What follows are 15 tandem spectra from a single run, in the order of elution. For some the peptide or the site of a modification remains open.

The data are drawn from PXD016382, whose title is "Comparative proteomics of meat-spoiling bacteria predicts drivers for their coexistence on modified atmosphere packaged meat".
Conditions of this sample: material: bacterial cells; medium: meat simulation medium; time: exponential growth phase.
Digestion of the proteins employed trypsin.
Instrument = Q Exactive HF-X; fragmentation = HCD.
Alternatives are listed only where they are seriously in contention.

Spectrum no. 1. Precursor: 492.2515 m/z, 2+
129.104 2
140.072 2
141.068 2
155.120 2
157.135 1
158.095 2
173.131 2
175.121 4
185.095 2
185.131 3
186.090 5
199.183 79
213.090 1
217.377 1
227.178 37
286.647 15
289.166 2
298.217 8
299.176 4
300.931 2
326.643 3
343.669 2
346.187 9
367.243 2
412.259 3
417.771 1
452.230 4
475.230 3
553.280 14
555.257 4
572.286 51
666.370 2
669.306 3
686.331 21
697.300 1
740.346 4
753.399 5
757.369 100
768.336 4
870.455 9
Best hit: ETSITYNR - fairly confident
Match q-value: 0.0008
Organism: Carnobacterium maltaromaticum
Precursor neutral mass: 982.488 Da
Stretches of unproven order: E1-T2
Assigned peaks: [(158.095, "y1-NH3"), (175.121, "y1"), (213.090, "b2-H2O"), (289.166, "y2"), (452.230, "y3"), (553.280, "y4"), (666.370, "y5"), (753.399, "y6")]
Apparently also in the isolation window: IIANPEGNR, 2+, precursor 492.27. Ions: b2 227.178, b3 298.217, y3 346.187, b4 412.259, y4 475.230, y5 572.286, y6 686.331, y7 757.369, y8 870.455

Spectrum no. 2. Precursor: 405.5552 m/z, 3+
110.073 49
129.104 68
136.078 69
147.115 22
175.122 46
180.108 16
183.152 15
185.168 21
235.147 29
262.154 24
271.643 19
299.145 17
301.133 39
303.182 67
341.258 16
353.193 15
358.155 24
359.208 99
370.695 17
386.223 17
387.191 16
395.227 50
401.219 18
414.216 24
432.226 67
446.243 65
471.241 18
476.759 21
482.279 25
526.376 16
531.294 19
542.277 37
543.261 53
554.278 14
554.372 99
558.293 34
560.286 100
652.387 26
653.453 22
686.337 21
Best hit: VYYHGLPTHK - confident
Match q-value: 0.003
Organism: Carnobacterium maltaromaticum
Precursor neutral mass: 1213.644 Da
Stretches of unproven order: G5-L6, P7-H9
Assigned peaks: [(110.073, "imm. H"), (129.104, "y1-H2O"), (136.078, "imm. Y"), (147.115, "y1"), (235.147, "a2"), (358.155, "internal YHG"), (386.223, "y7-H2O^2"), (395.227, "y7^2"), (471.241, "internal YHGL"), (476.759, "y8^2"), (482.279, "y4"), (558.293, "y9^2"), (652.387, "y6")]

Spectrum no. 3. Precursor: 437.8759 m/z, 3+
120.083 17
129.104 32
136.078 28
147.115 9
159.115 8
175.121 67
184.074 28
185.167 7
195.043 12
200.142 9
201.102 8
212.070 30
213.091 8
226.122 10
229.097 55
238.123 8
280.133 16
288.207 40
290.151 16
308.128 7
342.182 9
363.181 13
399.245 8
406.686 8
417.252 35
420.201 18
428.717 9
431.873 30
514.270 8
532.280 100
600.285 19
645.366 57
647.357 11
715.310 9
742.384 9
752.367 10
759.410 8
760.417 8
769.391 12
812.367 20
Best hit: QENKPDYFDR - confident
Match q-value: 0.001
Organism: Carnobacterium maltaromaticum
Precursor neutral mass: 1310.606 Da
Stretches of unproven order: Q1-K4, Y7-F8
Assigned peaks: [(120.083, "imm. F"), (136.078, "imm. Y"), (175.121, "y1"), (290.151, "y2"), (406.686, "y6^2"), (431.873, "prec-H2O^3"), (600.285, "y4"), (715.310, "y5"), (812.367, "y6")]

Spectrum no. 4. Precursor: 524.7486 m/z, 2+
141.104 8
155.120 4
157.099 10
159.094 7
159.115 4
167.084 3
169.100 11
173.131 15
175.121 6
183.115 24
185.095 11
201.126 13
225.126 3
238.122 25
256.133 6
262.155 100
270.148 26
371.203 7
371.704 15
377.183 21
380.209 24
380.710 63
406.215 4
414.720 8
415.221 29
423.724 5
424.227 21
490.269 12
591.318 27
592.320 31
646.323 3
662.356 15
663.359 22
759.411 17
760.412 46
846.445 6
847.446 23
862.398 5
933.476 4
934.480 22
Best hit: WTDDEINR - fairly confident
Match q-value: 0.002
Organism: Carnobacterium maltaromaticum
Precursor neutral mass: 1047.483 Da
Stretches of unproven order: T2-D3, D4-N7
Assigned peaks: [(159.094, "imm. W"), (175.121, "y1"), (646.323, "y5"), (862.398, "y7")]

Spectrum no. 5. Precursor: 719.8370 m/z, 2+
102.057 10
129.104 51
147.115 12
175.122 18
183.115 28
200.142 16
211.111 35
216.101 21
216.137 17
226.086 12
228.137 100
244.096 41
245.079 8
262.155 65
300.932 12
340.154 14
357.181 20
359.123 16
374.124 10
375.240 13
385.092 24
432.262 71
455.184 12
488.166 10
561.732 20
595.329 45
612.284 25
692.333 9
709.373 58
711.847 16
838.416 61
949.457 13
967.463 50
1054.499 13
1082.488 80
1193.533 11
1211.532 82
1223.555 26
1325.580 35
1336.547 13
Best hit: INEDEENYGISR - confident
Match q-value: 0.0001
Organism: Carnobacterium maltaromaticum
Precursor neutral mass: 1437.659 Da
Stretches of unproven order: none
Assigned peaks: [(102.057, "imm. E"), (175.122, "y1"), (200.142, "a2"), (211.111, "b2-NH3"), (216.101, "internal NE-CO"), (226.086, "internal NE-H2O"), (228.137, "b2"), (244.096, "internal NE"), (245.079, "internal ED"), (262.155, "y2"), (340.154, "b3-NH3"), (357.181, "b3"), (359.123, "internal NED"), (374.124, "internal EDE"), (375.240, "y3"), (432.262, "y4"), (455.184, "b4-NH3"), (488.166, "internal NEDE"), (595.329, "y5"), (709.373, "y6"), (838.416, "y7"), (949.457, "y8-H2O"), (967.463, "y8"), (1082.488, "y9"), (1193.533, "y10-H2O"), (1211.532, "y10"), (1325.580, "y11")]

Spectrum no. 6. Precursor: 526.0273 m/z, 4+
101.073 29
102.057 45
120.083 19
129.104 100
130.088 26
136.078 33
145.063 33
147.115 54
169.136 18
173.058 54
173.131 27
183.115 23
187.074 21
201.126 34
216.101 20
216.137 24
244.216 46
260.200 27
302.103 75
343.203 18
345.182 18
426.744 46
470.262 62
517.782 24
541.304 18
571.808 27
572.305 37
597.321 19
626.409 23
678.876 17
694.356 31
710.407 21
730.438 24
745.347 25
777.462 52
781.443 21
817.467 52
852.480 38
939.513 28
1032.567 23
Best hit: DGEVSKEPVQSQSGYHIIK - fairly confident
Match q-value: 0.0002
Organism: Carnobacterium maltaromaticum
Precursor neutral mass: 2100.080 Da
Stretches of unproven order: D1-G2, V4-E7, P8-Q10, S11-Q12, G14-I17
Assigned peaks: [(101.073, "imm. Q"), (102.057, "imm. E"), (129.104, "y1-H2O"), (130.088, "y1-NH3"), (136.078, "imm. Y"), (145.063, "a2"), (147.115, "y1"), (173.058, "b2"), (260.200, "y2"), (302.103, "b3"), (345.182, "internal SKE"), (571.808, "y10-H2O^2"), (572.305, "y10-NH3^2"), (678.876, "y12^2"), (730.438, "y6"), (745.347, "b7"), (817.467, "y7"), (1032.567, "y9")]

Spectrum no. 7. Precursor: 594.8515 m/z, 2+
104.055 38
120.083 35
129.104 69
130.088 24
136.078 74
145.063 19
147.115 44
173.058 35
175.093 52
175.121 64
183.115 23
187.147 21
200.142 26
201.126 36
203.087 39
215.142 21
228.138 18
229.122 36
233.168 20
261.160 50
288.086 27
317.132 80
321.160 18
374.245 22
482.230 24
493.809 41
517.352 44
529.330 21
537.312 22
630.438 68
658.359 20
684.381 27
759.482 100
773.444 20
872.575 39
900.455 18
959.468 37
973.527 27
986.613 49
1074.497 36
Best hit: MANLEITLKR - confident
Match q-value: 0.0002
Precursor neutral mass: 1187.688 Da
Stretches of unproven order: T7-K9
Assigned peaks: [(104.055, "imm. M"), (175.093, "a2"), (175.121, "y1"), (187.147, "internal IT-CO"), (200.142, "internal NL-CO"), (203.087, "b2"), (215.142, "internal IT"), (228.138, "internal NL"), (317.132, "b3"), (493.809, "y8^2"), (517.352, "y4"), (529.330, "y9^2"), (630.438, "y5"), (759.482, "y6"), (872.575, "y7"), (986.613, "y8")]

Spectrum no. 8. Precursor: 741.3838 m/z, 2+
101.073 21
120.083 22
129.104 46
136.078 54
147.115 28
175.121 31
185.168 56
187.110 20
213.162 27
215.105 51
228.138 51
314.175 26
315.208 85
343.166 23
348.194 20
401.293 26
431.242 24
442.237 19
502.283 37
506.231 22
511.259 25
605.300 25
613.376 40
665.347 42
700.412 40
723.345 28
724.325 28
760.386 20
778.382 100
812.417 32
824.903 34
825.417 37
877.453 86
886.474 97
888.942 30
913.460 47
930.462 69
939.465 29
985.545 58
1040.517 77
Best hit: VDVQYVGSFGDPAK - fairly confident
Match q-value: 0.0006
Organism: Carnobacterium maltaromaticum
Precursor neutral mass: 1480.753 Da
Stretches of unproven order: V1-D2, G7-D11, P12-A13
Assigned peaks: [(101.073, "imm. Q"), (120.083, "imm. F"), (129.104, "y1-H2O"), (136.078, "imm. Y"), (147.115, "y1"), (187.110, "a2"), (215.105, "b2"), (314.175, "b3"), (315.208, "y3"), (343.166, "internal DVQ"), (442.237, "b4"), (506.231, "internal DVQY"), (605.300, "b5"), (778.382, "y8"), (877.453, "y9"), (1040.517, "y10")]

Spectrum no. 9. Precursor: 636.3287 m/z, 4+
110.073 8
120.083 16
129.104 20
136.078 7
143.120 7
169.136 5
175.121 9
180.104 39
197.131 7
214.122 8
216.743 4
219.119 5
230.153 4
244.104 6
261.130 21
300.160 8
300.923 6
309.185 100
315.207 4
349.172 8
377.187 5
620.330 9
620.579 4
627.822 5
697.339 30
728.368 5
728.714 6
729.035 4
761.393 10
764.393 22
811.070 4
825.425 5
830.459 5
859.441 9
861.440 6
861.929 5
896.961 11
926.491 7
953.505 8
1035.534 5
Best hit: LM(+15.99)VNYLAGHPYQNVTKPFYDR - fairly confident
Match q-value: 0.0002
Organism: Carnobacterium maltaromaticum
Precursor neutral mass: 2541.286 Da
Stretches of unproven order: L1-M2, N4-Y5, G8-H9, P10-V14, P17-D20
Assigned peaks: [(110.073, "imm. H"), (120.083, "imm. F"), (136.078, "imm. Y"), (175.121, "y1"), (197.131, "b2-CH4SO"), (261.130, "b2"), (349.172, "y5^2"), (377.187, "internal VNY"), (620.330, "prec-CH4SO^4"), (620.579, "prec-CH4SO^4+i"), (697.339, "y5"), (728.368, "y18^3"), (761.393, "y19^3"), (764.393, "y12^2"), (859.441, "b15^2"), (861.440, "y14^2"), (896.961, "y15^2"), (926.491, "y7"), (953.505, "y16^2")]

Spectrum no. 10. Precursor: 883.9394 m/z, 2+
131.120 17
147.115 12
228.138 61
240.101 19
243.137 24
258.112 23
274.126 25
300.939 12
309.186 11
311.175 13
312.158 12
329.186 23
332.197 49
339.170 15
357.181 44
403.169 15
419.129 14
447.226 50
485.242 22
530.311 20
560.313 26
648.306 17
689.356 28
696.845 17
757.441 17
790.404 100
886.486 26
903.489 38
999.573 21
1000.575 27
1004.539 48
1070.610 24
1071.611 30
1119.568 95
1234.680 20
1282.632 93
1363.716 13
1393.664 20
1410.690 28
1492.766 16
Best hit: GGLEQYDTITEIDGQK - confident
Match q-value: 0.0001
Organism: Carnobacterium maltaromaticum
Precursor neutral mass: 1765.864 Da
Stretches of unproven order: G1-L3, G14-Q15
Assigned peaks: [(147.115, "y1"), (228.138, "b3"), (240.101, "internal EQ-H2O"), (243.137, "internal LE"), (258.112, "internal EQ"), (329.186, "a4"), (332.197, "y3"), (339.170, "b4-H2O"), (357.181, "b4"), (447.226, "y4"), (485.242, "b5"), (560.313, "y5"), (648.306, "b6"), (689.356, "y6"), (696.845, "y12-H2O^2"), (790.404, "y7"), (903.489, "y8"), (1004.539, "y9"), (1119.568, "y10"), (1282.632, "y11"), (1393.664, "y12-NH3"), (1410.690, "y12")]
Apparently also in the isolation window: LC(+57.02)EEYALEQVNIQR, 2+, precursor 882.94. Ions: b2 274.126, b3 403.169, y4 530.311, y6 757.441, y7 886.486, y8 999.573, y9 1070.610

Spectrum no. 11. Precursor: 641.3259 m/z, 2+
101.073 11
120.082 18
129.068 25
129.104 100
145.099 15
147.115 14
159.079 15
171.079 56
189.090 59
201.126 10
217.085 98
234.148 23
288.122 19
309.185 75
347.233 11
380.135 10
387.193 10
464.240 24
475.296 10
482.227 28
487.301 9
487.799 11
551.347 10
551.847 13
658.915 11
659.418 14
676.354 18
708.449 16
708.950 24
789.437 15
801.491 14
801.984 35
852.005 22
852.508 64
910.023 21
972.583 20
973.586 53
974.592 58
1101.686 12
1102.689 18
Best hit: TMM(+15.99)IIGMGQVGK - leaning or TM(+15.99)MIIGMGQVGK - doubtful
Organism: Carnobacterium maltaromaticum
Precursor neutral mass: 1280.637 Da
Assigned peaks, taking the likeliest candidate: [(147.115, "y1"), (380.135, "b3"), (676.354, "y7"), (789.437, "y8")]

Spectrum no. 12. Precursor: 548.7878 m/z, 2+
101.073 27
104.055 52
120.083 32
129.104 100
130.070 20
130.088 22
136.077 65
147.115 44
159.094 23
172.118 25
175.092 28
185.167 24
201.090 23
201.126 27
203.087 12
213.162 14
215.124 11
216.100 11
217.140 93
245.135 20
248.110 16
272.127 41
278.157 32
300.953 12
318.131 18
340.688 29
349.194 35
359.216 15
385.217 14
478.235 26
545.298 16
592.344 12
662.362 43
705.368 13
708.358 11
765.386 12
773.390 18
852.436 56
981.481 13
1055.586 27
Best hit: MIFMQAVEK - fairly confident
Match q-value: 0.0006
Organism: Carnobacterium maltaromaticum
Precursor neutral mass: 1095.561 Da
Stretches of unproven order: M1-I2, M4-E8
Assigned peaks: [(104.055, "imm. M"), (120.083, "imm. F"), (129.104, "y1-H2O"), (130.088, "y1-NH3"), (147.115, "y1"), (215.124, "y4-NH3^2"), (217.140, "a2"), (245.135, "b2"), (705.368, "y6"), (852.436, "y7")]

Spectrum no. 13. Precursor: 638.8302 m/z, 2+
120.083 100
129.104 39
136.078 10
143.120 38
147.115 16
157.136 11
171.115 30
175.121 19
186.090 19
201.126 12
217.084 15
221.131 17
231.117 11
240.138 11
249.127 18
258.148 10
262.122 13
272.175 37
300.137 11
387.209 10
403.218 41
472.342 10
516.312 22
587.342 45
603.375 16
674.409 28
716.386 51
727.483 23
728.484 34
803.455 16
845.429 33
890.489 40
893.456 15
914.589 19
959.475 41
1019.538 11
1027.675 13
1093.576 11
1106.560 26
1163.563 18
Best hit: LGFNEEAIMPR - confident
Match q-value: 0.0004
Organism: Carnobacterium maltaromaticum
Precursor neutral mass: 1275.646 Da
Stretches of unproven order: A7-I8
Assigned peaks: [(120.083, "imm. F"), (143.120, "a2"), (171.115, "b2"), (175.121, "y1"), (262.122, "internal FN"), (272.175, "y2"), (403.218, "y3"), (587.342, "y5"), (716.386, "y6"), (845.429, "y7"), (959.475, "y8"), (1163.563, "y10")]
Apparently also in the isolation window: GLSESEAMAIIR, 2+, precursor 638.84. Ions: b3 258.148, y5 603.375, y6 674.409, y7 803.455, y8 890.489, y9 1019.538, y10 1106.560

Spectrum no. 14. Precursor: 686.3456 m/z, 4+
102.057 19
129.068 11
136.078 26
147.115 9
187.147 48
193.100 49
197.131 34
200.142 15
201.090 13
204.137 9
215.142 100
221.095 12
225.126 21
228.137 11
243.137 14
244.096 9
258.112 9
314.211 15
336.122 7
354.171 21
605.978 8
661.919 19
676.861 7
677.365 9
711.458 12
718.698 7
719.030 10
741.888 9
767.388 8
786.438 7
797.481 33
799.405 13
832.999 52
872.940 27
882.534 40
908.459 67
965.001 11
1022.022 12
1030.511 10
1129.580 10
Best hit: EIEAGAENIAFDEHEEDRIVASIGK - fairly confident
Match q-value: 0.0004
Organism: Carnobacterium maltaromaticum
Precursor neutral mass: 2741.353 Da
Stretches of unproven order: E1-I2, E3-A4, G5-E7, H14-I23
Assigned peaks: [(102.057, "a1"), (129.068, "internal AG"), (147.115, "y1"), (200.142, "internal NI-CO"), (201.090, "internal EA"), (204.137, "y2"), (215.142, "a2"), (225.126, "b2-H2O"), (228.137, "internal NI"), (243.137, "b2"), (244.096, "internal EN"), (258.112, "internal EAG"), (354.171, "b3-H2O"), (605.978, "y16^3"), (677.365, "y12^2"), (741.888, "y13^2"), (767.388, "y21^3"), (799.405, "y14^2"), (872.940, "y15^2"), (908.459, "y16^2"), (965.001, "y17^2"), (1022.022, "y18^2")]

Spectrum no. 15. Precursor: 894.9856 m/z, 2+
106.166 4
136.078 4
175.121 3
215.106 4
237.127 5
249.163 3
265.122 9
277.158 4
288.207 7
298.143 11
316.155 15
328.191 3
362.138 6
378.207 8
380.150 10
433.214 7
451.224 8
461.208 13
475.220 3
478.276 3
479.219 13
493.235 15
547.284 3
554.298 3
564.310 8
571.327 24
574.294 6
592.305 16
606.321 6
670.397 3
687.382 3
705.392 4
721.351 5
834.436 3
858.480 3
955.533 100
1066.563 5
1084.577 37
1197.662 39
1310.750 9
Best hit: VDTYIIEPSTVPGEIR - confident
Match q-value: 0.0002
Organism: Carnobacterium maltaromaticum
Precursor neutral mass: 1787.957 Da
Stretches of unproven order: V1-D2, S9-T10, P12-E14
Assigned peaks: [(136.078, "imm. Y"), (175.121, "y1"), (215.106, "b2"), (237.127, "internal TY-CO"), (249.163, "internal YI-CO"), (265.122, "internal TY"), (277.158, "internal YI"), (288.207, "y2"), (298.143, "b3-H2O"), (316.155, "b3"), (362.138, "internal DTY-H2O"), (378.207, "internal TYI"), (380.150, "internal DTY"), (451.224, "a4"), (461.208, "b4-H2O"), (479.219, "b4"), (493.235, "internal DTYI"), (554.298, "y5-NH3"), (564.310, "a5"), (571.327, "y5"), (574.294, "b5-H2O"), (592.305, "b5"), (670.397, "y6"), (687.382, "b6-H2O"), (705.392, "b6"), (834.436, "b7"), (858.480, "y8"), (955.533, "y9"), (1066.563, "y10-H2O"), (1084.577, "y10"), (1197.662, "y11"), (1310.750, "y12")]